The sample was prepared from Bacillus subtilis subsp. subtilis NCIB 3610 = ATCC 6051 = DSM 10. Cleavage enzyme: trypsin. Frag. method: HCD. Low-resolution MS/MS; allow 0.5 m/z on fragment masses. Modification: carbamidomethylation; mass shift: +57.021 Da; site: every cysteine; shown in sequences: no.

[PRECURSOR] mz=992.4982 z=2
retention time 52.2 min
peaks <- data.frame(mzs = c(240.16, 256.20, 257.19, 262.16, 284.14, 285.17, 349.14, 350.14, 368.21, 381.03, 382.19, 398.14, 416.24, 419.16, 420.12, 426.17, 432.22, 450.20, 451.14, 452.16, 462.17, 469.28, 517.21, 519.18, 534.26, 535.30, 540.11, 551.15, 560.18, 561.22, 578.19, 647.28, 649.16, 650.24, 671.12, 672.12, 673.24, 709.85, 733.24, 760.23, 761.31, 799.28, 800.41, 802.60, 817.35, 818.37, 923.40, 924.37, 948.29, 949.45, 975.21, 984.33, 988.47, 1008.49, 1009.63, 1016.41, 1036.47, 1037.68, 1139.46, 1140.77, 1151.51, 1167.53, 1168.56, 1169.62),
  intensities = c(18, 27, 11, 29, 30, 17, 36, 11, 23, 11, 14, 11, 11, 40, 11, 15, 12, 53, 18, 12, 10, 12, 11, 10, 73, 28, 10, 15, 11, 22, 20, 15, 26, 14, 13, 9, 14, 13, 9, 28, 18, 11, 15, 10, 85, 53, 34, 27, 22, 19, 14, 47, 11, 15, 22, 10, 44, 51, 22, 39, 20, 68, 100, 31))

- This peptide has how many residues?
  17 residues in total.

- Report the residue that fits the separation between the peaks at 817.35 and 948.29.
  The interval measures 130.94 and matches methionine (M), residue mass 131.04.

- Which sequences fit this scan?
    RFDDLLYLMPAAQTSDK, probability 0.99

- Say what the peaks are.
  y2 262.16, y3 349.14, y3 M+1 350.14, b3 419.16, b3 M+1 420.12, y4 450.20, y4 M+1 451.14, b4-NH3 517.21, b4 534.26, b4 M+1 535.30, y5-H2O 560.18, y5-NH3 561.22, y5 578.19, b5 647.28, y6 649.16, y6 M+1 650.24, b6 760.23, b6 M+1 761.31, y8 817.35, y8 M+1 818.37, b7 923.40, y9 948.29, a8 1008.49, b8 1036.47, b9 1167.53

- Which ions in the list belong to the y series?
  y2, y3, y4, y5, y6, y8 and y9.

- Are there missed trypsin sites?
  The enzyme failed to cut after R1, giving a count of 1.

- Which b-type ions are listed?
  b3, b4, b5, b6, b7, b8 and b9.